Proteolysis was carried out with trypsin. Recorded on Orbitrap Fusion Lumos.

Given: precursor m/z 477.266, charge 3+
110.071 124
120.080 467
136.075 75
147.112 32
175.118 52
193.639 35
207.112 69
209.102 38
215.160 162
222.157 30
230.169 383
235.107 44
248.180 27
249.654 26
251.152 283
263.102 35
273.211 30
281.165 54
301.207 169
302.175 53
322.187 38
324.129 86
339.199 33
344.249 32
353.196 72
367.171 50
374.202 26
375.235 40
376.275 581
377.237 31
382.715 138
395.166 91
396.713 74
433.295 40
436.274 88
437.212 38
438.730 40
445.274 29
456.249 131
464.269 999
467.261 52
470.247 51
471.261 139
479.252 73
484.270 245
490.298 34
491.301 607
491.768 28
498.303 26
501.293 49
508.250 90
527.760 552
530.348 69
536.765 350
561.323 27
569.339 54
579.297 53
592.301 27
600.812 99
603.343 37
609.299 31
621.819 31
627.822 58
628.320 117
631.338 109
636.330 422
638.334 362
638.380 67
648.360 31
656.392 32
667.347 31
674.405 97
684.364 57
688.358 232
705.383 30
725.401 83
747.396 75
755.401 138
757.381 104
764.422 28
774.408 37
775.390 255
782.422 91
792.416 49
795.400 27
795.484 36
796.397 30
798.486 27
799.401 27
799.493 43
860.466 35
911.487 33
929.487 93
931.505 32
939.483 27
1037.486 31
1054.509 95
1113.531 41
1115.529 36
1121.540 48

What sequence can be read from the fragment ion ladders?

The uncharged mass of the precursor at m/z 477.266 (3+) is 1428.776 Da.

Starting from water plus a proton (19.018), the y series reads from the C-terminus:
y1 376.275: +357.257 = K(+229.16)
y2 491.301: +115.026 = D
y4 725.401: +234.100 = possibly A + Y, or F + S, or H + P
y5 782.422: +57.021 = G
y6 929.487: +147.065 = F
What remains between the final y ion and the whole peptide (MH+)? 500.30 = possibly D + R, after taking off the terminal +229.16

With a proton (1.007) as the starting point, the b ladder from the N-terminus reads:
b2 501.293: +500.286 = possibly D + R, after taking off the terminal +229.16
b3 648.360: +147.067 = F
b4 705.383: +57.023 = G
b5 792.416: +87.033 = S
b6 939.483: +147.067 = F
b7 1054.509: +115.026 = D
Taking water and the last b ion from MH+ leaves 357.26 = K(+229.16)

That gives [500.286]FGSFDK[TMT6plex]; these steps do not settle the rest.

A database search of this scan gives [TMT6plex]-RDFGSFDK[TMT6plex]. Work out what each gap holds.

Gap 500.286 -> [TMT6plex]-RD (500.291)
Calculated mass 1428.777 Da; observed 1428.776 Da.

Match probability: 99%
Peaks accounted for:
- F immonium, 120.080
- b(1)^2, 193.639
- int SF-CO, 207.112
- tag ion, 230.169
- int SF, 235.107
- b(2)^2, 251.152
- int DF, 263.102
- b(4)^2, 353.196
- y(1), 376.275
- b(5)^2, 396.713
- b(6)^2, 470.247
- p-H2O^3, 471.261
- b(2)-NH3, 484.270
- y(2), 491.301
- b(2), 501.293
- b(7)^2, 527.760
- b(3)-NH3, 631.338
- b(3), 648.360
- b(4)-NH3, 688.358
- b(4), 705.383
- y(4), 725.401
- a(5), 764.422
- b(5)-H2O, 774.408
- b(5)-NH3, 775.390
- y(5), 782.422
- b(5), 792.416
- y(6)-H2O, 911.487
- y(6), 929.487
- b(6), 939.483
- b(7)-NH3, 1037.486
- b(7), 1054.509